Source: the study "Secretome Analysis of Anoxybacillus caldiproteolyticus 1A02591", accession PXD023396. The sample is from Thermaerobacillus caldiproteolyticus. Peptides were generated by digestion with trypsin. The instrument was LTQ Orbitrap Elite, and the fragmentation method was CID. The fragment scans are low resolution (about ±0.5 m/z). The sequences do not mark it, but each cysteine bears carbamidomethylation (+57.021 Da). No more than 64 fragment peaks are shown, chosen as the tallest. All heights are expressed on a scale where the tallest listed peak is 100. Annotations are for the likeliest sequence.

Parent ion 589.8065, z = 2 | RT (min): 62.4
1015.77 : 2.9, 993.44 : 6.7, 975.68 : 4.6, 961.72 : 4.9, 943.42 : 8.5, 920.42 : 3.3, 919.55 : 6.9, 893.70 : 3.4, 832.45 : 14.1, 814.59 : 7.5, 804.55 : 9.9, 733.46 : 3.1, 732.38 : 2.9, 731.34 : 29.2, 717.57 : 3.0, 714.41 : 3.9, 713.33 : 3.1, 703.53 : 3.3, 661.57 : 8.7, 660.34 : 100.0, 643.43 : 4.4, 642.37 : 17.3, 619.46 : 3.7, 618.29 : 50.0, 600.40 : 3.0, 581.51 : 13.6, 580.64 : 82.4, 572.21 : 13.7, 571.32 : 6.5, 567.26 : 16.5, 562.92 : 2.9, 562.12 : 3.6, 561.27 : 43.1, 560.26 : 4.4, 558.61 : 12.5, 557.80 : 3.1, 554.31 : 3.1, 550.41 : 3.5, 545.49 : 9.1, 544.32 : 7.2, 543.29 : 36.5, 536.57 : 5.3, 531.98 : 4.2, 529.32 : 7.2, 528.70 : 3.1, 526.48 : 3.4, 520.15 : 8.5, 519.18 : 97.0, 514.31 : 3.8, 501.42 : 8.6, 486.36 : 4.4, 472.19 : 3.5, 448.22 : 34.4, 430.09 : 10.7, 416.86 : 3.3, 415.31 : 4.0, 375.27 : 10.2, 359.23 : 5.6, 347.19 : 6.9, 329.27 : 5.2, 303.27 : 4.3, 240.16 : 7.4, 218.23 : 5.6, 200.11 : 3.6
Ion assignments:
218.23 → y2
448.22 → y4
519.18 → y5
618.29 → y6
375.27 → b3
561.27 → b5
660.34 → b6
731.34 → b7
832.45 → b8
200.11 → y2-18
430.09 → y4-18
543.29 → b5-18
642.37 → b6-18
713.33 → b7-18
714.41 → b7-17
943.42 → b9-18
580.64 → prec-18(2+)
520.15 → y5+i
562.12 → b5+i
619.46 → y6+i
732.38 → b7+i
Hits:
1. FVQSVVATEQA: confident, 99%
Modified residues: none | Backbone bonds with an ion: 6 of 10 | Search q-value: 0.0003 | Protein's organism: Thermaerobacillus caldiproteolyticus | Precursor neutral mass: 1177.598 Da